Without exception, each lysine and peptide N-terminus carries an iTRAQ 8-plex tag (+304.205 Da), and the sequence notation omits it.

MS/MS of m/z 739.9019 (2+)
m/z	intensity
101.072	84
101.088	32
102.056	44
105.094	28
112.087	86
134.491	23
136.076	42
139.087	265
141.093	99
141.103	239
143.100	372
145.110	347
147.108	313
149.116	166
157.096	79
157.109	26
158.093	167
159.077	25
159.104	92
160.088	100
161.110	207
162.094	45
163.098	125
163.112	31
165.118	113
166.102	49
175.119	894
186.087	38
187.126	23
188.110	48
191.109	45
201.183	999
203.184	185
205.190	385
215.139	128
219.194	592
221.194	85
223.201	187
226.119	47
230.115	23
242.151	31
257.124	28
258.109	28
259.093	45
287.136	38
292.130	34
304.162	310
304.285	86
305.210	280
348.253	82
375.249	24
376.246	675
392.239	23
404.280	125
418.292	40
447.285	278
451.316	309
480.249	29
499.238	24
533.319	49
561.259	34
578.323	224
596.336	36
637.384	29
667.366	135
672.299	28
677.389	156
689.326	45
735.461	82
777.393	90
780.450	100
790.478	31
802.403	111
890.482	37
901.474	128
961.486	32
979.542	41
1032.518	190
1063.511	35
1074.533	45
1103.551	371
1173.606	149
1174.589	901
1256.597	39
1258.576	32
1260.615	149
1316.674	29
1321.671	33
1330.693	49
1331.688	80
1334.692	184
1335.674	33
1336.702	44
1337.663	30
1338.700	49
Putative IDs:
#1 AAMVLQQEER (firm)
PTMs: only the fixed ones
Calculated mass: 1477.7866 Da
Precursor mass error: +1.8 ppm
Bond coverage: 8 of 9
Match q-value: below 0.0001
Taxon: Acanthochromis polyacanthus
Assigned peaks: y1 +R 175.119; y2 +E 304.162; y4 +QE 561.259; y5 +Q 689.326; y6 +L 802.403; y7 +V 901.474; y8 +M 1032.518; y9 +A 1103.551; b1 +A 376.246; b2 +A 447.285; b3 +M 578.323; b4 +V 677.389; b5 +L 790.478; y1-H2O 157.109; y1-NH3 158.093; y2-NH3 287.136; y5-NH3 672.299; a1 348.253; imm. Q 101.072; imm. E 102.056; imm. R-NH3 112.087; cleaved tag 305.210

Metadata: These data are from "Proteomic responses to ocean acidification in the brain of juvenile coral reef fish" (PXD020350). Sample organism: Acanthochromis polyacanthus. Experimental condition: material: whole brain; time: juvenile, 5 weeks old; extract: protein, tryptic peptides, SCX fractionated; mixed channels: control and elevated CO2 (short-term, long-term, inter-generational) for sensitive and tolerant parental phenotypes. Cleaved with trypsin. The mass spectrometer was Q Exactive HF.